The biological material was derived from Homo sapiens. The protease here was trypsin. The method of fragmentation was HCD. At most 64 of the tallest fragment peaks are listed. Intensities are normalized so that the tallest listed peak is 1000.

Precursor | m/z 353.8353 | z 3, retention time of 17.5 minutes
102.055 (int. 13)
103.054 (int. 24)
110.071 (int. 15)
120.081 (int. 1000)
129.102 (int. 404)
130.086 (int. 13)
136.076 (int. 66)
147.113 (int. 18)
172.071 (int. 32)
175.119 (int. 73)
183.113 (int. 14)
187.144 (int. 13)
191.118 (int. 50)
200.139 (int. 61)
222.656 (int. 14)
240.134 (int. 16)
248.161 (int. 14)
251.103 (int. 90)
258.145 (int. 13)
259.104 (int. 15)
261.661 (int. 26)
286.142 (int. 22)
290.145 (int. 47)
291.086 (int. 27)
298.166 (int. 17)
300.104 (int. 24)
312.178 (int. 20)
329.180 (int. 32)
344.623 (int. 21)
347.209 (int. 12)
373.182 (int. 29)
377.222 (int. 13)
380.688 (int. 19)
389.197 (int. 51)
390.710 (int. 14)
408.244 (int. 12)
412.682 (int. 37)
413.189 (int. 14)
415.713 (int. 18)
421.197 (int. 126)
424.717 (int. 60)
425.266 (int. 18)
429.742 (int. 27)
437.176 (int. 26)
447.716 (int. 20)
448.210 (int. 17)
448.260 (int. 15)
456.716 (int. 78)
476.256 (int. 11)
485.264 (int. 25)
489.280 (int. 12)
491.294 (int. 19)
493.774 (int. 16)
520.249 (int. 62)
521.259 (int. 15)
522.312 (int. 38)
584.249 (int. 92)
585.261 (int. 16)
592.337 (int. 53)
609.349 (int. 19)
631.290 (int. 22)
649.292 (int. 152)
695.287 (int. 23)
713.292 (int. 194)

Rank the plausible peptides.
FAKEFM(+15.99)DR
Chance of being right: 0.99
Next best: none in contention

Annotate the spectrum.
{"102.06": "Imm-E", "120.08": "Imm-F", "175.12": "y1", "191.12": "a2", "200.14": "int AK", "240.13": "int KE-H2O", "258.15": "int KE", "290.15": "y2", "329.18": "int AKE", "347.21": "b3", "373.18": "y3-CH4SO", "389.20": "y6-CH4SO++", "412.68": "y6-NH3++", "421.20": "y6++", "424.72": "y7-CH4SO++", "437.18": "y3", "456.72": "y7++", "520.25": "y4-CH4SO", "584.25": "y4", "649.29": "y5-CH4SO", "695.29": "y5-H2O", "713.29": "y5"}

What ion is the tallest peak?
Ion: Imm-F. m/z: 120.081. Corresponds to the immonium ion of phenylalanine.

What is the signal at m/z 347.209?
Assignment for m/z 347.209: b3, i.e. the first 3 residues (FAK), charge 1+.